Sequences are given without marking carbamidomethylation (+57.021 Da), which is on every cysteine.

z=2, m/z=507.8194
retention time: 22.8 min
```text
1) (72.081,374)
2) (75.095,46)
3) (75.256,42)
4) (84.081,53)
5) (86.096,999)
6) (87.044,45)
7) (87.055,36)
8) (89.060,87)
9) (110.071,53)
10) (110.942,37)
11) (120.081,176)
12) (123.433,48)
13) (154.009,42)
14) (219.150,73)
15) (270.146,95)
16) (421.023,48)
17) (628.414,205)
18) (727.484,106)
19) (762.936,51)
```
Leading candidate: SSLVNLILR
Probability: 90%
PTMs: none; Elemental formula: C45H83N13O13; Theoretical neutral mass: 1013.6233 Da; Error: +0.9 ppm; Order not fixed by the main ion series: S1-L3, N5-R9
Annotated peaks: 628.414 (y5); 727.484 (y6); 270.146 (b3-H2O); 72.081 (imm. V); 86.096 (imm. L/I); 87.055 (imm. N)

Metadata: Protease for the digest: trypsin.